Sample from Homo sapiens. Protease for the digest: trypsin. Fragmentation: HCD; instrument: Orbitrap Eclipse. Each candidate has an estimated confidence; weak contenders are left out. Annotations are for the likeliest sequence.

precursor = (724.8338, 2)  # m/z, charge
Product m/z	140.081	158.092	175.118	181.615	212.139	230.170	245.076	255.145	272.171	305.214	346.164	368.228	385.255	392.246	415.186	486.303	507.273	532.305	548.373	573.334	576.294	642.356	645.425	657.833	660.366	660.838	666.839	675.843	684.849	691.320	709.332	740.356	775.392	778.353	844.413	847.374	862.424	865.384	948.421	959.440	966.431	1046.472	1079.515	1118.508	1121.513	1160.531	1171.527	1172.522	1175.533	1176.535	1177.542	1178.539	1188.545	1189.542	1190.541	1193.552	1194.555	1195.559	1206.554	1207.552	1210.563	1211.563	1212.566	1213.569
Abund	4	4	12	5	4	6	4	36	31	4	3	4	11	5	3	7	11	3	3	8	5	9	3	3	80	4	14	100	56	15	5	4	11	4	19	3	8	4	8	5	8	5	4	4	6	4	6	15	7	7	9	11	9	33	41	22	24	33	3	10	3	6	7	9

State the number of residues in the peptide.
Peptide length = 10 residues.

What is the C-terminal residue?
Arginine (R)

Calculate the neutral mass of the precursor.
From (m/z − 1.00728) × 2 we get 1447.653 Da.

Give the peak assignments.
y1-NH3 = 158.09, y1 = 175.12, y2-NH3 = 255.15, y2 = 272.17, whole tag = 305.21, y3-NH3 = 368.23, y3 = 385.26, b1 = 392.25, y4 = 486.30, b2 = 507.27, y5 = 573.33, b3-H3PO4 = 576.29, y6-H2O = 642.36, y6 = 660.37, prec-H3PO4++ = 675.84, b4-H3PO4 = 691.32, y7 = 775.39, b5-H3PO4 = 778.35, y8-H3PO4 = 844.41, b6-H3PO4 = 865.38, y9-H3PO4 = 959.44, b7-H3PO4 = 966.43, b8-H3PO4 = 1079.52

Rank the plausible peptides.
[+304.2071]-SDS[+79.9663]DSSTLPR (confidence 99%)

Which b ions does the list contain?
b1 and b2.

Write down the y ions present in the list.
y1, y2, y3, y4, y5, y6 and y7.

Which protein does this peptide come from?
Protein WWC3 (WWC3, Q9ULE0), residues 1049 to 1058.

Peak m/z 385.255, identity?
What appears at m/z 385.255 is y3, namely the last 3 residues (LPR), charge 1+.